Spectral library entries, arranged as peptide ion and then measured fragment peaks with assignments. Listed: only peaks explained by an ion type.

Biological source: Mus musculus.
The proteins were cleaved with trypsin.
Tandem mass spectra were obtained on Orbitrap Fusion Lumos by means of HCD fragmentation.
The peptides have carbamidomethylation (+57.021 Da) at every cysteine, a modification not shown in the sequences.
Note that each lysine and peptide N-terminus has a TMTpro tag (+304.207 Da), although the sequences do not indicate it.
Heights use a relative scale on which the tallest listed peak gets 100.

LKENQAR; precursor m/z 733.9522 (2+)
175.119: 74 <y1>, 246.157: 15 <y2>, 305.215: 27 <cleaved tag>, 374.215: 17 <y3>, 390.304: 17 <a1>, 418.299: 34 <b1>, 471.232: 25 <y4-NH3>, 488.259: 99 <y4>
547.348: 10 <b4²⁺>, 611.378: 19 <b5²⁺>, 617.301: 20 <y5>, 646.896: 14 <b6²⁺>, 724.947: 11 <prec-H2O²⁺>, 725.439: 100 <prec-NH3²⁺>, 850.603: 12 <b2>, 979.646: 14 <b3>
1032.579: 11 <y6-NH3>, 1049.605: 33 <y6>, 1221.746: 12 <b5>
ID confidence: 99%

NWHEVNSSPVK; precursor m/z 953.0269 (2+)
305.214: 14 <cleaved tag>, 324.146: 10 <internal-WH>, 391.266: 8 <a1>, 419.257: 51 <b1>, 451.320: 70 <y1>, 550.391: 9 <y2>, 577.343: 41 <a2>, 605.335: 38 <b2>
647.442: 100 <y3>, 714.402: 17 <a3>, 734.472: 25 <y4>, 742.396: 61 <b3>, 821.508: 21 <y5>, 843.444: 20 <a4>, 871.439: 90 <b4>, 935.547: 34 <y6>
942.507: 8 <a5>, 944.513: 10 <prec-NH3²⁺>, 970.507: 43 <b5>, 1034.615: 28 <y7>, 1084.550: 29 <b6>, 1153.568: 12 <b7-H2O>, 1163.662: 19 <y8>, 1171.580: 15 <b7>
1230.627: 8 <a8>, 1240.603: 24 <b8-H2O>, 1258.620: 14 <b8>, 1300.719: 17 <y9>
ID confidence: 99%